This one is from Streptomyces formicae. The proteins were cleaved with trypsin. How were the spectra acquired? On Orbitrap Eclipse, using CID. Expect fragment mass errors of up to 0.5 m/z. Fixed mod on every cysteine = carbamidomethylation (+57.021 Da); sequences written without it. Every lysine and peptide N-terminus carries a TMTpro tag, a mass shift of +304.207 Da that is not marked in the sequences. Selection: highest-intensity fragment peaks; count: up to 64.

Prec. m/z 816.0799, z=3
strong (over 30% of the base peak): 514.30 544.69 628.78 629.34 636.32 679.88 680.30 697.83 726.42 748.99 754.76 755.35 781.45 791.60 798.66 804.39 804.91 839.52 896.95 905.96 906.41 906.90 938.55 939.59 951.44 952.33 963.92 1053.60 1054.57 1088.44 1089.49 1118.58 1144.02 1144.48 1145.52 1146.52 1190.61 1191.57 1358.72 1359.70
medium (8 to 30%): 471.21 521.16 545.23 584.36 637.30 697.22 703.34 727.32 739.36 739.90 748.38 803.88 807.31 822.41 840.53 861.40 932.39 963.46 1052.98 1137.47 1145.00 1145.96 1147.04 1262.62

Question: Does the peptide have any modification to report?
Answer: No modifications to list.

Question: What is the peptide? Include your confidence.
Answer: TDDGEEHPAHDVLAAIGAAPR, probability 99%

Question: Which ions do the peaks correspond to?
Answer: 1088.44 [b7], 951.44 [b6], 906.41 [y18++], 1089.49 [b7 iso1], 636.32 [b3], 1053.60 [y11], 938.55 [y10], 754.76 [b11++], 804.39 [b12++ or b5-H2O], 679.88 [y14++], 1358.72 [y14], 1190.61 [y12], 939.59 [y10 iso1], 544.69 [b7++], 839.52 [y9], 726.42 [y8], 952.33 [b6 iso1], 628.78 [b9++], 1054.57 [y11 iso1], 963.92 [y19++], 932.39 [b15++], 822.41 [b5], 471.21 [y5], 727.32 [y8 iso1], 1052.98 [b18++], 861.40 [b13++], 748.38 [y15++], 637.30 [b3 iso1], 521.16 [b2], 584.36 [y6], 697.22 [b10++], 739.36 [y15-H2O++]